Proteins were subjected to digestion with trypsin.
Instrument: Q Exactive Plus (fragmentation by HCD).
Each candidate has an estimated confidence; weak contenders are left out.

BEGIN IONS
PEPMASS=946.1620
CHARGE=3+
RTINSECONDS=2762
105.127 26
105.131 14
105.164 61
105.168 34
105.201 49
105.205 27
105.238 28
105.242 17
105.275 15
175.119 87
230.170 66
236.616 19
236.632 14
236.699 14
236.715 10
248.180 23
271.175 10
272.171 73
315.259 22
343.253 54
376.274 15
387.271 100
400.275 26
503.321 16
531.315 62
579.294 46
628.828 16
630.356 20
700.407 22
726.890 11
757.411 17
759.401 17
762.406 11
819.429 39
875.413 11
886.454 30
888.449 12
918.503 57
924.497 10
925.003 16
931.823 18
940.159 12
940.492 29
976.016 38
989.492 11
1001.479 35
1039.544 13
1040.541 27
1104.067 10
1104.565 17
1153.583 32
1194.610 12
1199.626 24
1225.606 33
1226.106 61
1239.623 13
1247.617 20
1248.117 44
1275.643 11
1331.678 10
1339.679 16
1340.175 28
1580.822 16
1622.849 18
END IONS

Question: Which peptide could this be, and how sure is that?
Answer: [TMT6plex]-LGMPEEDRVPVANPLTEEQDVLR - 99%

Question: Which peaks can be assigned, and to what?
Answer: y1 (175.119); intact tag (230.170); y2-NH3 (271.175); a1 (315.259); b1 (343.253); y3 (387.271); b2 (400.275); a3 (503.321); b3 (531.315); b8²⁺ (579.294); b9²⁺ (628.828); y5 (630.356); b11²⁺ (726.890); b5 (757.411); y6 (759.401); b12²⁺ (762.406); b13²⁺ (819.429); b6 (886.454); y7 (888.449); y16²⁺ (918.503); b15²⁺ (924.497); b15²⁺ isotope (925.003); prec-H2O³⁺ (940.159); prec-NH3³⁺ (940.492); y17²⁺ (976.016); y8 (989.492); b7 (1001.479); b17²⁺ (1039.544); y18²⁺ (1040.541); b18²⁺ (1104.067); b18²⁺ isotope (1104.565); y20²⁺ (1153.583); y10 (1199.626); b20²⁺ (1225.606); b20²⁺ isotope (1226.106); b9-NH3 (1239.623); y22²⁺ (1247.617); y22²⁺ isotope (1248.117); b22²⁺ (1331.678); y14 (1580.822)

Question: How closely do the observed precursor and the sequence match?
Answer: The error is +0.1 ppm relative to the theoretical m/z of 946.1619.